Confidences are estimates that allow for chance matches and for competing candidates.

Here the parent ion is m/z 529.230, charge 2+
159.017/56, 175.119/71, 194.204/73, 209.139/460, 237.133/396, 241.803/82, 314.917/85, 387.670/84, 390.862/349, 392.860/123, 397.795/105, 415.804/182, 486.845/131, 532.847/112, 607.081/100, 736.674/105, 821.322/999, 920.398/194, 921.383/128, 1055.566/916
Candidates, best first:
1. HVEDEGESR: 0.70
Measured neutral mass: 1056.445 Da
Fragment ions: 175.12 y1; 821.32 y7; 920.40 y8; 237.13 b2; 209.14 a2

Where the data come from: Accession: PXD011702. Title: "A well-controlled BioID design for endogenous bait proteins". Sample: Homo sapiens. Conditions of this sample: strain: HCT116; material: cells; treatment: doxorubicin and biotin; dose: doxorubicin 1 µM; biotin 50 µM; time: 24 h; medium: McCoy's 5A with dialyzed FBS; extract: streptavidin enrichment of biotinylated proteins. Protease for the digest: trypsin. The mass spectrometer used for acquisition was Q Exactive. Fragment m/z values are singly charged equivalents where a charge could be assigned, and as recorded otherwise.